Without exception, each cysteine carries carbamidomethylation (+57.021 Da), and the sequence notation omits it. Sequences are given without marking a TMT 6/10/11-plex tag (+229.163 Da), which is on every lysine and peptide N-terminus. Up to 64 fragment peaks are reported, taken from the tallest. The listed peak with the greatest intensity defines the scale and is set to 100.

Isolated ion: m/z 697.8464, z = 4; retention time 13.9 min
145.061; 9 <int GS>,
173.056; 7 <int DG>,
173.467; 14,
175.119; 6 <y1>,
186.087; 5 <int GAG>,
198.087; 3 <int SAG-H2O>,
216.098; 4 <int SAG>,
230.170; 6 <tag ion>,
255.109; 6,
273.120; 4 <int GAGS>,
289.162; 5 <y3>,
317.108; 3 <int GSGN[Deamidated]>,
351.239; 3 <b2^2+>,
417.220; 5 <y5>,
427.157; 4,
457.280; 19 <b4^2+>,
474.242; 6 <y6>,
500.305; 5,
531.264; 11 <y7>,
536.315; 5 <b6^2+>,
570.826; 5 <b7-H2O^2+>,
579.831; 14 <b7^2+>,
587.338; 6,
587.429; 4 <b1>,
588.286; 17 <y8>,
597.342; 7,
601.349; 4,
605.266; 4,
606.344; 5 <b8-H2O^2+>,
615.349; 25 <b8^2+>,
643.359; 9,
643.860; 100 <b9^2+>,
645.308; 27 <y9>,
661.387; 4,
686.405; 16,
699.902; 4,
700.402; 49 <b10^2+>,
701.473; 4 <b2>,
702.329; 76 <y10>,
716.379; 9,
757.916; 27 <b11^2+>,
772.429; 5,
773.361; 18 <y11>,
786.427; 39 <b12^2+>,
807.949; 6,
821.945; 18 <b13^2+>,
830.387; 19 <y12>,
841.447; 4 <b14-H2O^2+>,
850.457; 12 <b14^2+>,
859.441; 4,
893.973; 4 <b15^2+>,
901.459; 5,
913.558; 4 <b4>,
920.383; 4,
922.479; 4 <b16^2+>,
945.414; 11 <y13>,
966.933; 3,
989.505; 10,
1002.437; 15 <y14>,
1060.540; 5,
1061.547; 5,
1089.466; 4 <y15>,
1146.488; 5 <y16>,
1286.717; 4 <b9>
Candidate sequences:
  KNPDGTSAGIN[Deamidated]GAGSGN[Deamidated]GAGGGGGGAGGR - secure, 98%
Modifications: deamidation on N11 and deamidation on N17
Molecular formula: C105[13C]8H184N36[15N]2O44
Error: +1.0 ppm
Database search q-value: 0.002
Organism: Chaetomium thermophilum
Neutral mass: 2787.356 Da

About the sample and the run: The biological material was derived from Thermochaetoides thermophila. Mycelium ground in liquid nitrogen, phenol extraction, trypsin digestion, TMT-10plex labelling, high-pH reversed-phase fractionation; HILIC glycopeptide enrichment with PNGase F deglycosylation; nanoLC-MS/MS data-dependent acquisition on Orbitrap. The sample: strain: CGMCC 3.17990; material: mycelium; medium: CCM medium; time: 3 days growth; temperature: 30, 50 and 55 °C mixed in one TMT set; fraction: 3. Proteolytic enzyme: trypsin. Spectra were recorded on Q Exactive Plus using HCD fragmentation.